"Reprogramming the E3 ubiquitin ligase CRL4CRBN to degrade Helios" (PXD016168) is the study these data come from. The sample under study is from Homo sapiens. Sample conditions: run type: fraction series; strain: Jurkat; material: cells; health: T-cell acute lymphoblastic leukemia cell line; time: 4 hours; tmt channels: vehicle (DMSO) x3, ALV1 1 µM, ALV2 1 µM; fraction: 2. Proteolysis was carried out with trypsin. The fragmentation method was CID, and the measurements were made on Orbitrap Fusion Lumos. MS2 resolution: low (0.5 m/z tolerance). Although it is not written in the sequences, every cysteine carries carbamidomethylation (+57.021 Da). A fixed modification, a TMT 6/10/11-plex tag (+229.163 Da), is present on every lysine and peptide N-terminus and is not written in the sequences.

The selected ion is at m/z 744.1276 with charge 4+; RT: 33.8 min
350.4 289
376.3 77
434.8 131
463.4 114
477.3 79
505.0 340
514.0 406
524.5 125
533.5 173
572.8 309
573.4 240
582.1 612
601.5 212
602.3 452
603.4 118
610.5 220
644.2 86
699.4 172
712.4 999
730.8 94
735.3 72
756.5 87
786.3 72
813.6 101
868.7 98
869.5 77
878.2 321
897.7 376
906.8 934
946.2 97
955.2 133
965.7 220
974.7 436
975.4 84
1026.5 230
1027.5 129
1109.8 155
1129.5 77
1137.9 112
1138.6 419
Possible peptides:
#1 HVTTAEGTPGTTDQEGPPPDGPPEK: firm, 99%
Elemental formula: C122[13C]8H203N31[15N]2O46 | Error: +1.5 ppm | Share of listed intensity explained: 56% | Backbone bonds with an ion: 12 of 24 | Species: Homo sapiens | Measured neutral mass: 2972.481 Da | Order taken from the database: H1-E6, P9-G10, T11-Q14, P18-D20, P23-E24
Peak annotations:
350.4 289 y4^2
376.3 77 y1
434.8 131 b6^2
463.4 114 b7^2
477.3 79 unassigned
505.0 340 unassigned
514.0 406 b8^2
524.5 125 unassigned
533.5 173 y8^2
572.8 309 unassigned
573.4 240 unassigned
582.1 612 unassigned
601.5 212 unassigned
602.3 452 y3
603.4 118 y3 iso1
610.5 220 y10^2
644.2 86 unassigned
699.4 172 y4
712.4 999 unassigned
730.8 94 unassigned
735.3 72 unassigned
756.5 87 y5
786.3 72 unassigned
813.6 101 b14^2
868.7 98 unassigned
869.5 77 unassigned
878.2 321 b15^2
897.7 376 y15^2
906.8 934 b16^2
946.2 97 b17-H2O^2
955.2 133 b17^2
965.7 220 unassigned
974.7 436 y17^2
975.4 84 unassigned
1026.5 230 b8
1027.5 129 b8 iso1
1109.8 155 b20^2
1129.5 77 unassigned
1137.9 112 b21^2
1138.6 419 unassigned